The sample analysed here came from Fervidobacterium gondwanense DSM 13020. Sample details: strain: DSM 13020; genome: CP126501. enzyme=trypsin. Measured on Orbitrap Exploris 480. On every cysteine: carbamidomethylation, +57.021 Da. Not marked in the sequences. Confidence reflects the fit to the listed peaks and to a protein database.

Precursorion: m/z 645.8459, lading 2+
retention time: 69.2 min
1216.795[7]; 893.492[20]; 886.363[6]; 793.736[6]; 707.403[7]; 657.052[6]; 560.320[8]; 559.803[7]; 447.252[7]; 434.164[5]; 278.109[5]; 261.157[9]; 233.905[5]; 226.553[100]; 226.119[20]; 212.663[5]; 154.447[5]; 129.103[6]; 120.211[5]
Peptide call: ATPQWFISVNK - 99%
Modified residues: none
Chemical formula: C61H91N15O16
Monoisotopic mass: 1289.6768 Da
Precursor error: +0.3 ppm
Share of listed intensity explained: 24%
Backbone bonds with an ion: 5 of 10
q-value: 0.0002
Observed mass: 1289.677 Da
Ion assignments: 893.49 y7, 261.16 y2, 707.40 y6, 447.25 y4, 559.80 y9^2, 129.10 y1-H2O